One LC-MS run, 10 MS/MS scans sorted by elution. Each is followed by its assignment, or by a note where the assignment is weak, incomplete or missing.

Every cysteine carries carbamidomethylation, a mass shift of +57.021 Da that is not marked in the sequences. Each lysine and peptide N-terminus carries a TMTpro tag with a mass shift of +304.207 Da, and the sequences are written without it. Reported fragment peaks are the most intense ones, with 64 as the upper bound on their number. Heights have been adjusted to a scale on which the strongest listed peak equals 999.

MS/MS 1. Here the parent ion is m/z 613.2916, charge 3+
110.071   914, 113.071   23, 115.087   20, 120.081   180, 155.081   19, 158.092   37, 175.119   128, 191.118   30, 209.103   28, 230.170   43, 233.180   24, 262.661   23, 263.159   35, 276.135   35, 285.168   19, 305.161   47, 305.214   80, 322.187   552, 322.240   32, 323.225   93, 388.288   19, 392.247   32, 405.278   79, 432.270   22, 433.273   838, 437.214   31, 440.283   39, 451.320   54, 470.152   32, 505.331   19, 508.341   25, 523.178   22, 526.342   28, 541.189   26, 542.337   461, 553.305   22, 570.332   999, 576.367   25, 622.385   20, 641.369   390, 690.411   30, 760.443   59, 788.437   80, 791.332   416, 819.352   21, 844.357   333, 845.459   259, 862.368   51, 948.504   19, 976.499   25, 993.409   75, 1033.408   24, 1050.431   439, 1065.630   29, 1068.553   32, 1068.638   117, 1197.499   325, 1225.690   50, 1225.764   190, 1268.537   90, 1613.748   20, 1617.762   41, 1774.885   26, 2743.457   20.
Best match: QHAFGMAE[Dehydrated]NEDFR
Estimated confidence: 0.45
Alternatives: QHAFGMAENE[Dehydrated]DFR [0.45]
These differ only in where the modification sits.
Assigned peaks (first sequence): immonium H = 110.071 | immonium F = 120.081 | y1-NH3 = 158.092 | y1 = 175.119 | internal HA = 209.103 | internal AFG = 276.135 | y2-NH3 = 305.161 | intact tag = 305.214 | y2 = 322.187 | a1 = 405.278 | b1 = 433.273 | y3 = 437.214 | internal E[Dehydrated]NED = 470.152 | a2 = 542.337 | b2-NH3 = 553.305 | b2 = 570.332 | b3 = 641.369 | a4 = 760.443 | b4 = 788.437 | y6 = 791.332 | y7-H2O = 844.357 | b5 = 845.459 | y7 = 862.368 | a6 = 948.504 | b6 = 976.499 | y8 = 993.409 | y9-NH3 = 1033.408 | y9 = 1050.431 | y10 = 1197.499 | y11 = 1268.537

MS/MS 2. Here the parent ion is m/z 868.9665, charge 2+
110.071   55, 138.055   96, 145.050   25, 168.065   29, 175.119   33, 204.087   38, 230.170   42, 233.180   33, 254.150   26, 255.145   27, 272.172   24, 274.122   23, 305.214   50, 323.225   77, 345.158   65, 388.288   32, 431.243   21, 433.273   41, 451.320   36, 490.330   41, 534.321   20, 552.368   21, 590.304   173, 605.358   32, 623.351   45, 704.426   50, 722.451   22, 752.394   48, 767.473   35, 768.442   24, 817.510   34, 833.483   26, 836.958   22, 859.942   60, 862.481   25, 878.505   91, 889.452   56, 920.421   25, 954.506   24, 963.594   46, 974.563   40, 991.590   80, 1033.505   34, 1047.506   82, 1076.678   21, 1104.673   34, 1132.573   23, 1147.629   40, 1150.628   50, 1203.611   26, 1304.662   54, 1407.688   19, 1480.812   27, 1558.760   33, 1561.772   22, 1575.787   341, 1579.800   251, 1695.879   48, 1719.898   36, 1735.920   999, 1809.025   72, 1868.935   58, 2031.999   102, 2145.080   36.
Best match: QTAVITNN[Deamidated]GFNPR
Estimated confidence: 0.98
Mods: deamidation on N8; Formula: C69[13C]7H122N20[15N]2O24; Explained intensity: 16%; Residues whose order the peaks leave open: T6-N8, G9-N11
Assigned peaks: y1 = 175.119 | y2-NH3 = 255.145 | y2 = 272.172 | intact tag = 305.214 | b1 = 433.273 | b2 = 534.321 | y5 = 590.304 | b3 = 605.358 | b4 = 704.426 | b5 = 817.510 | y8 = 920.421 | y9 = 1033.505 | y10 = 1132.573 | b8 = 1147.629 | y11 = 1203.611 | y12 = 1304.662

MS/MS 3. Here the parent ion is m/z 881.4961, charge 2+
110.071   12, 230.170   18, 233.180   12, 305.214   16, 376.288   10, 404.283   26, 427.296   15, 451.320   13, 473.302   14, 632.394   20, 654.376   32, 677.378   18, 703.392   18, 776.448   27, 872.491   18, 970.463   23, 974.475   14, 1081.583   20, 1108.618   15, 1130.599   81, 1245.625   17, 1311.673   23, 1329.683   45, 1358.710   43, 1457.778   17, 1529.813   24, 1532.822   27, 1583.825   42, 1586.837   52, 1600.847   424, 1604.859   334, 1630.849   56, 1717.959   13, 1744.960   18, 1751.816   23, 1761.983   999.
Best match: VLDNAIETEK plus a sodium ion in place of a proton (+21.982 Da), site not determined
Estimated confidence: 0.40
Assigned peaks: intact tag = 305.214 | a1 = 376.288 | b1 = 404.283 | y1 = 451.320 | b3 = 632.394 | precursor-H2O^2 = 872.491 | b7 = 1081.583 | y7 = 1130.599 | y8 = 1245.625 | b9 = 1311.673 | y9 = 1358.710 | precursor = 1761.983

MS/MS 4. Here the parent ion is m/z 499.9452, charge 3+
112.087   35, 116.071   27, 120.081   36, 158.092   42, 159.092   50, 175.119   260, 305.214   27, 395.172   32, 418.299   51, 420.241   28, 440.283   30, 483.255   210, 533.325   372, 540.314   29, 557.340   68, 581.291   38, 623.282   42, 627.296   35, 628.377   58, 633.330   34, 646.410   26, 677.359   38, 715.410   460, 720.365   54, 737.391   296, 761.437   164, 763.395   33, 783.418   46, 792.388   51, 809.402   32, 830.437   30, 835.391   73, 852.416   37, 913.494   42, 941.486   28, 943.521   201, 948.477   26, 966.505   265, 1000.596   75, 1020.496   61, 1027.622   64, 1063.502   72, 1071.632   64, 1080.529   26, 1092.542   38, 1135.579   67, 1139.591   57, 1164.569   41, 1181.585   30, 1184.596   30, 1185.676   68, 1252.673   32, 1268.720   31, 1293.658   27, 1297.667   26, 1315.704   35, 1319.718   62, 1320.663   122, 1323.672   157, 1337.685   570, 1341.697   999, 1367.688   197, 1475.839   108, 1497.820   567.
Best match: LDIDSAPITAR with a sodium ion in place of a proton (+21.982 Da); the site is not settled
Estimated confidence: 0.90
Assigned peaks: immonium R-NH3 = 112.087 | y1-NH3 = 158.092 | y1 = 175.119 | intact tag = 305.214 | b1 = 418.299 | y9^2 = 483.255 | b2 = 533.325 | y5-NH3 = 540.314 | y5 = 557.340 | y6 = 628.377 | b3 = 646.410 | y7 = 715.410 | b4 = 783.418 | y8-NH3 = 835.391 | y8 = 852.416 | a6 = 913.494 | b6 = 941.486 | y9-NH3 = 948.477 | y10-NH3 = 1063.502 | y10 = 1080.529 | b9 = 1252.673 | precursor = 1497.820

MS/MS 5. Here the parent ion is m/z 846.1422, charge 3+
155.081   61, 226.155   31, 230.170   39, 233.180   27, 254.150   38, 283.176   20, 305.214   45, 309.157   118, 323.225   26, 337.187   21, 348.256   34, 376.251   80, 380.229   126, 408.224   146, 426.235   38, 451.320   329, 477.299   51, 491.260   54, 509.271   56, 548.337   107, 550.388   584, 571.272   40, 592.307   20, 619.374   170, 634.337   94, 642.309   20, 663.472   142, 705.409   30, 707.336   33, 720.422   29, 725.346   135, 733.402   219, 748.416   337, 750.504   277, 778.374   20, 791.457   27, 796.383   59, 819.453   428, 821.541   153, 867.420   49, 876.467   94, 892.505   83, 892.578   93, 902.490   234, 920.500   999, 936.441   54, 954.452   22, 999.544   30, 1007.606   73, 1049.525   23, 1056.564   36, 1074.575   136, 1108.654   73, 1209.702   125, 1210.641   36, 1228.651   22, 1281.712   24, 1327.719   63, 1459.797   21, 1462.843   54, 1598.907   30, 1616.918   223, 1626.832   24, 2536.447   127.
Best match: ATAAEATPGPGVTTDAASIVK
Estimated confidence: 0.75
Assigned peaks: internal PG = 155.081 | internal PGV = 254.150 | intact tag = 305.214 | internal PGPG = 309.157 | a1 = 348.256 | b1 = 376.251 | internal PGPGV = 408.224 | y1 = 451.320 | b2 = 477.299 | internal PGPGVT = 509.271 | b3 = 548.337 | y2 = 550.388 | internal PGVTTD = 571.272 | b4 = 619.374 | y3 = 663.472 | a5 = 720.422 | b5 = 748.416 | y4 = 750.504 | a6 = 791.457 | b6 = 819.453 | y5 = 821.541 | a7 = 892.505 | y6 = 892.578 | b7-H2O = 902.490 | b7 = 920.500 | b8-H2O = 999.544 | y7 = 1007.606 | b9-H2O = 1056.564 | b9 = 1074.575 | y8 = 1108.654 | y9 = 1209.702 | b11-H2O = 1210.641 | b11 = 1228.651 | b12 = 1327.719 | y12 = 1462.843 | y14-H2O = 1598.907 | y14 = 1616.918 | b15-H2O = 1626.832

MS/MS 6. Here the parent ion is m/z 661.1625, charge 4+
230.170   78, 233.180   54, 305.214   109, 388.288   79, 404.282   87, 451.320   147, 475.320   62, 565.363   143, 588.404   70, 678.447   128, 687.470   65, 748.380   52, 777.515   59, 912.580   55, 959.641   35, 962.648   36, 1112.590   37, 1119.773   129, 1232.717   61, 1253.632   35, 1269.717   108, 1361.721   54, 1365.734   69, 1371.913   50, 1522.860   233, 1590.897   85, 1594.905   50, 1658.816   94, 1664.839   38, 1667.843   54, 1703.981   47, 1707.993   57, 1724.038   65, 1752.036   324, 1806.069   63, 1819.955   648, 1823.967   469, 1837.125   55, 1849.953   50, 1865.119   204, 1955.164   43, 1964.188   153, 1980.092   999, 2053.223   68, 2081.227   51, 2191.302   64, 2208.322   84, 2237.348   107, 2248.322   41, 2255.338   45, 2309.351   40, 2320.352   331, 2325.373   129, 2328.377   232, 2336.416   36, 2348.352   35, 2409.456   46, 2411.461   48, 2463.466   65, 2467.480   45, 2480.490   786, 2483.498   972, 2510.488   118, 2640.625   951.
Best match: VAIVKPGVPMEIVLNK + a sodium ion in place of a proton (+21.982 Da) (site open)
Estimated confidence: 0.90
Assigned peaks: intact tag = 305.214 | b1 = 404.282 | y1 = 451.320 | b2 = 475.320 | y2 = 565.363 | b3 = 588.404 | y3 = 678.447 | b4 = 687.470 | y4 = 777.515 | b5 = 1119.773 | y8 = 1269.717 | y11 = 1522.860 | a11 = 1724.038 | b11 = 1752.036 | a12 = 1837.125 | b12 = 1865.119 | y12 = 1955.164 | b13 = 1964.188 | b15 = 2191.302

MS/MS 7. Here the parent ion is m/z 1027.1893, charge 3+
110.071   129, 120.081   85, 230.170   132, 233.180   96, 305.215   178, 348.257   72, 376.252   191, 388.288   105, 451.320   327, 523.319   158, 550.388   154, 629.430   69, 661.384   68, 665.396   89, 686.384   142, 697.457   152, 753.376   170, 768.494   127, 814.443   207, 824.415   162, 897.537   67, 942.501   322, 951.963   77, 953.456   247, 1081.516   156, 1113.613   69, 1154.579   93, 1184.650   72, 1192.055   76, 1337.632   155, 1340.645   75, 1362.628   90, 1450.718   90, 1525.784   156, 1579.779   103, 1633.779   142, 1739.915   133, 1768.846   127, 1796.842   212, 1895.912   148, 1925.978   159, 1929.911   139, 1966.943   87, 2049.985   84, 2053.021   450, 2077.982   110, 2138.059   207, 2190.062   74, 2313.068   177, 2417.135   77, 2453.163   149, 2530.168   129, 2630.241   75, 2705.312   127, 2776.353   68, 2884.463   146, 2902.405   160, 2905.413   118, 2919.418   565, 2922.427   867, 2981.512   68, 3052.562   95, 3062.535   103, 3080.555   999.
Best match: unassigned

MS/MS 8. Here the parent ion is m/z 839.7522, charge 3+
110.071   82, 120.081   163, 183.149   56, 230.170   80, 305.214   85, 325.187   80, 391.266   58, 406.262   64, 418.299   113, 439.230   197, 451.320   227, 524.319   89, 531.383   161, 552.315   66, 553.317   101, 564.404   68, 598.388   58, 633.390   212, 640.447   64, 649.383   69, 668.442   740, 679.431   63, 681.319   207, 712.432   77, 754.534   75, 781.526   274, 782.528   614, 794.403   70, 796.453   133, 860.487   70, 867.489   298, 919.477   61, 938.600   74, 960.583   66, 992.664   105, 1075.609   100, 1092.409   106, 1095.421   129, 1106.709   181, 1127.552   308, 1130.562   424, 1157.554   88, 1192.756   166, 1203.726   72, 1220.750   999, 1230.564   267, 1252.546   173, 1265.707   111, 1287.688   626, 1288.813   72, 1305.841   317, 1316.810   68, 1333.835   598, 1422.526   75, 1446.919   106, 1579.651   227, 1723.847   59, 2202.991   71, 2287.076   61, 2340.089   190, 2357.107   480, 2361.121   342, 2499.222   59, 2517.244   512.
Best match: TCDISFSDPDDLLNFK and a sodium ion in place of a proton (+21.982 Da), position not fixed by the fragments
Estimated confidence: 0.90
Assigned peaks: immonium F = 120.081 | intact tag = 305.214 | b1 = 406.262 | y1 = 451.320 | y2 = 598.388 | b3 = 681.319 | y3 = 712.432 | b4 = 794.403 | y5 = 938.600 | y6 = 1075.609 | b8 = 1230.564 | y8 = 1287.688 | b11 = 1579.651 | y12 = 1723.847 | precursor = 2517.244

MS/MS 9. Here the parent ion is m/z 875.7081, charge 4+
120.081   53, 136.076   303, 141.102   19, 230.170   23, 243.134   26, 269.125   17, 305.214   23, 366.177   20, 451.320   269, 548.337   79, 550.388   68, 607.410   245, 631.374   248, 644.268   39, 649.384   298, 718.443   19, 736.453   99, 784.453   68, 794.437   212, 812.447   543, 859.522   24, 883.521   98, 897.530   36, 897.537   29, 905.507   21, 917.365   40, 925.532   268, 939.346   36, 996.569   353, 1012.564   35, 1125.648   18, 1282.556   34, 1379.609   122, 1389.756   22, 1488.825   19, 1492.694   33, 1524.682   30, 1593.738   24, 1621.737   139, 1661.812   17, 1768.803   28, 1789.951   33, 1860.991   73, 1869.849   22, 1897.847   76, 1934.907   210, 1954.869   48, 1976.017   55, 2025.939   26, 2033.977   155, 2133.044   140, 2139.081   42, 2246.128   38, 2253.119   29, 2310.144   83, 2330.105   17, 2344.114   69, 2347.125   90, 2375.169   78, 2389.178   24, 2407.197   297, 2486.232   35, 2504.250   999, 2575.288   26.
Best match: not identified

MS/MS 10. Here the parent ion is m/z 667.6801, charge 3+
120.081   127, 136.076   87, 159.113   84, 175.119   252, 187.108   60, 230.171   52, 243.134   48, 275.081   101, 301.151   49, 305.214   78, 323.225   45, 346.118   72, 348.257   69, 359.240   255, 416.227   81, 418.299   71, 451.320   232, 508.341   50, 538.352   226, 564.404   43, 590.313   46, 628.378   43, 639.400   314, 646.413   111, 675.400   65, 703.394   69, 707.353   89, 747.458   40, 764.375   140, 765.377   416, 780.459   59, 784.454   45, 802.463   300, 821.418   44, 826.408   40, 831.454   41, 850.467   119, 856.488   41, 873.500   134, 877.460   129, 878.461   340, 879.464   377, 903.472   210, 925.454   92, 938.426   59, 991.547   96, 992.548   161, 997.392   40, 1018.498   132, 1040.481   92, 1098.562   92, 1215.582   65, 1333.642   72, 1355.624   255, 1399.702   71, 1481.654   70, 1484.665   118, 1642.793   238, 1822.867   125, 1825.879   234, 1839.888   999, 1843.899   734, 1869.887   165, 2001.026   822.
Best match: LLDTVDDMLANDIAR and a sodium ion in place of a proton (+21.982 Da), position not fixed by the fragments
Estimated confidence: 0.90
Assigned peaks: y1 = 175.119 | intact tag = 305.214 | y3 = 359.240 | b1 = 418.299 | b3 = 646.413 | b4 = 747.458 | y8 = 903.472 | y9 = 1018.498 | b7 = 1098.562 | y12 = 1355.624 | b12 = 1642.793 | precursor = 2001.026

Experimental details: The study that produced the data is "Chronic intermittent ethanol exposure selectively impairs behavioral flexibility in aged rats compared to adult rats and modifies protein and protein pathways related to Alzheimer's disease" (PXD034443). The sample derives from Rattus norvegicus. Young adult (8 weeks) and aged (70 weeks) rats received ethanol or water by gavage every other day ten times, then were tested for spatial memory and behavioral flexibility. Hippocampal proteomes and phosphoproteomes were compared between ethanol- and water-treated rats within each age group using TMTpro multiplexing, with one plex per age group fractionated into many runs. The sample was digested using trypsin. The instrument in this experiment was Q Exactive HF.